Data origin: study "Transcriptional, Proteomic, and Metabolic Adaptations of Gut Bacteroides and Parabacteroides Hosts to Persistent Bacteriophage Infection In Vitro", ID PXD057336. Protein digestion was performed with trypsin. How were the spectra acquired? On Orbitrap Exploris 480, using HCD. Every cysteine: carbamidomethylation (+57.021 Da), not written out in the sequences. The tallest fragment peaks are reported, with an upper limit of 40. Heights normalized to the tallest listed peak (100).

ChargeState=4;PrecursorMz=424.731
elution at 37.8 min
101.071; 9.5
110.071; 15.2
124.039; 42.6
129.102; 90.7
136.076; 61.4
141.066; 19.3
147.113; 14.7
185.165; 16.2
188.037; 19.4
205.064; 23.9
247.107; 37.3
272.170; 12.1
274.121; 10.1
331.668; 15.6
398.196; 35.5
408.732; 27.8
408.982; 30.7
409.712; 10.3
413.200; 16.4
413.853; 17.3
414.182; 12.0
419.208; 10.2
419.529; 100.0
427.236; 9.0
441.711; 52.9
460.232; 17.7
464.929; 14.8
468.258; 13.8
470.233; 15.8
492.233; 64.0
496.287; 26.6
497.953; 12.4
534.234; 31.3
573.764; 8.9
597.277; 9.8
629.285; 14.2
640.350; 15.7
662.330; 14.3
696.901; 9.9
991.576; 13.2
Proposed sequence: GM[+15.9949]VLCKPGQIKPHSK
Probability: 0.90
Mods: oxidation on M2
Chemical formula: C73H126N22O20S2
Explained intensity: 34%
Backbone bonds with an ion: 6 of 14
Stretches of unproven order: G1-M2, C5-K6, P7-K11, P12-S14
Annotation: 101.07 = immonium Q; 110.07 = immonium H; 129.10 = y1-H2O; 141.07 = b2-CH4SO; 147.11 = y1; 205.06 = b2; 408.73 = parent-CH4SO 4+; 408.98 = parent-CH4SO 4+ isotope; 427.24 = y11 3+; 464.93 = y12 3+; 468.26 = y4; 496.29 = y9 2+; 497.95 = y13 3+; 640.35 = y11 2+; 991.58 = y9